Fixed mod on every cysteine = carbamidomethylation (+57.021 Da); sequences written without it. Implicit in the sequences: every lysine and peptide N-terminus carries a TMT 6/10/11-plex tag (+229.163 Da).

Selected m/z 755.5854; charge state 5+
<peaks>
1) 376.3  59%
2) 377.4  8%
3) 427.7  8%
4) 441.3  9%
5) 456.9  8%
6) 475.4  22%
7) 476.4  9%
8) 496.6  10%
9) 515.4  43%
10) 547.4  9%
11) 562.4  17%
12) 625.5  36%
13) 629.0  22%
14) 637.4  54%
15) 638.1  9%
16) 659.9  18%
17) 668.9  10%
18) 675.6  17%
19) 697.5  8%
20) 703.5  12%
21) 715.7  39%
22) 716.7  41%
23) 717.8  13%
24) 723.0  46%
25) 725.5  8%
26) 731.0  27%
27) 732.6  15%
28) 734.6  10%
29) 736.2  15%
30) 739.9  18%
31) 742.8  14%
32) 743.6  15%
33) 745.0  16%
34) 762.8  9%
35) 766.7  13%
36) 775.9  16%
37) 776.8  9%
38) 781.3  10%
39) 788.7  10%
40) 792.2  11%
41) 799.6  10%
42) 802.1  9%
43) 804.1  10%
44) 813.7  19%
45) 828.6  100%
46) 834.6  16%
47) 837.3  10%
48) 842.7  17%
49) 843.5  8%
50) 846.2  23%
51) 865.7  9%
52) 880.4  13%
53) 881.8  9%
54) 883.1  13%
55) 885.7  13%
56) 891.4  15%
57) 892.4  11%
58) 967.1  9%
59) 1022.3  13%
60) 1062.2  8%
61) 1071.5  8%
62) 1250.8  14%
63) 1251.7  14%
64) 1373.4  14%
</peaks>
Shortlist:
- TQSESETQESLT(ph)PSEVTKPFPPSDASVK (0.40)
- TQSESETQESLTPS(ph)EVTKPFPPSDASVK (0.30)
- TQSESETQESLTPSEVT(ph)KPFPPSDASVK (0.10)
- TQSESETQES(ph)LTPSEVTKPFPPSDASVK (0.05)
- something else (0.15)
Source protein: Ankyrin-2 (Ank2, Q8C8R3)
Protein positions: 2322-2349
Assignments, taking the likeliest candidate: y1 = 376.3 | y1+i = 377.4 | b2-H2O = 441.3 | y2 = 475.4 | y2+i = 476.4 | y8^2 = 515.4 | y3 = 562.4 | b9^2 = 625.5 | y10^2 = 637.4 | y16^3 = 715.7 | precursor-H3PO4^5 = 736.2 | y18^3 = 813.7 | b6 = 891.4 | b6+i = 892.4 | b16^2 = 1022.3 | b19-H3PO4^2 = 1250.8 | b20^2 = 1373.4

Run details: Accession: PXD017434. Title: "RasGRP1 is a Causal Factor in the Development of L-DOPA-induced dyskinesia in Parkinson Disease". The biological material was derived from Mus musculus. Striatum lysed in RIPA, acetone precipitated, reduced/alkylated, trypsin digested, TMT labelled and pooled; phosphopeptides enriched with Fe-NTA; nanoLC on PepMap C18 (240 min gradient), Orbitrap Fusion SPS-MS3. Sample details: material: striatum; treatment: L-DOPA; extract: phosphopeptide enrichment (Fe-NTA). enzyme=trypsin. Instrument: Orbitrap Fusion, CID. MS2 resolution: low (0.5 m/z tolerance).